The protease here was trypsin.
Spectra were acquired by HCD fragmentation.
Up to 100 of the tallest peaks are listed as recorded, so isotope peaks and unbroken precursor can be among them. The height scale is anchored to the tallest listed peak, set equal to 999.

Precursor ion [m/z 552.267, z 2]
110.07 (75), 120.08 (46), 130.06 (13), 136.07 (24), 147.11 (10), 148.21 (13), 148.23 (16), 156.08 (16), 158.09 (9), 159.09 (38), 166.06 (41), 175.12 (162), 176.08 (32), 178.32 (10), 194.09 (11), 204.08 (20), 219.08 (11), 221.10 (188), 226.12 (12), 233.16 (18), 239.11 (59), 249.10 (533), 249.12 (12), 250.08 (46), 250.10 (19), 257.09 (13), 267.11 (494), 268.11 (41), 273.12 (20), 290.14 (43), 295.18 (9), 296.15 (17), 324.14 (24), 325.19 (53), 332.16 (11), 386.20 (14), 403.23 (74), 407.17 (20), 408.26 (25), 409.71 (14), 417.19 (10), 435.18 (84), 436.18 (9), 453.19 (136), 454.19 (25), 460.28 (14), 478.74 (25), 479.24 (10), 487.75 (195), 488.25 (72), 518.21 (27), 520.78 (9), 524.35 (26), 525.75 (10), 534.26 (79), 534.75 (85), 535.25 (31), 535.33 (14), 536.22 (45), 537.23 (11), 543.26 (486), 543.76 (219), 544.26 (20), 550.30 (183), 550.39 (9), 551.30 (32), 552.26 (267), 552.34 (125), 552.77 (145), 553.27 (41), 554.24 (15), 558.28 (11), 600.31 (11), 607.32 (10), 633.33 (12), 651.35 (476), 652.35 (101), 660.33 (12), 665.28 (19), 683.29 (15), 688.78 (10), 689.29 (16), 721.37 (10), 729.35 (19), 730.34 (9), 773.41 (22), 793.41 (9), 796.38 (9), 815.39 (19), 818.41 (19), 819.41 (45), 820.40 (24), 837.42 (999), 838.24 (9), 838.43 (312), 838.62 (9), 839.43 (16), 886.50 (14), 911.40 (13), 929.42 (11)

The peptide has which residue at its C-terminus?
It is arginine (R).

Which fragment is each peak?
110.07 = H immonium; 120.08 = F immonium; 158.09 = y1-NH3; 159.09 = W immonium; 175.12 = y1; 239.11 = a2; 249.10 = b2-H2O; 249.12 = TF internal; 250.10 = b2-H2O 13C; 267.11 = b2; 268.11 = b2 13C; 273.12 = y2-NH3; 290.14 = y2; 296.15 = HW-CO internal; 324.14 = HW internal; 386.20 = y3-NH3; 403.23 = y3; 435.18 = b3-H2O; 436.18 = b3-H2O 13C; 453.19 = b3; 454.19 = b3 13C; 478.74 = y7-H2O^2; 479.24 = y7-H2O^2 13C; 487.75 = y7^2; 488.25 = y7^2 13C; 536.22 = b4-H2O; 537.23 = b4-H2O 13C; 543.26 = parent-H2O^2; 543.76 = parent-H2O^2 13C; 544.26 = parent-H2O^2 13C2; 550.30 = y4; 551.30 = y4 13C; 552.26 = parent^2; 552.77 = parent^2 13C; 553.27 = parent^2 13C2; 554.24 = b4; 633.33 = y5-H2O; 651.35 = y5; 652.35 = y5 13C; 683.29 = b5-H2O; 819.41 = y6-H2O; 820.40 = y6-NH3; 837.42 = y6; 838.43 = y6 13C; 839.43 = y6 13C2; 911.40 = b7-H2O; 929.42 = b7

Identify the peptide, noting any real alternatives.
#1 EHWTFLDR (confidence 99%)

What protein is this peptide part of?
FGENESH: predicted gene_10.68 protein (FGENESH: predicted gene_10.68, A0A0K3CLR0, Rhodotorula toruloides), residues 910 to 917; the same sequence is also encoded elsewhere (other genes: 3).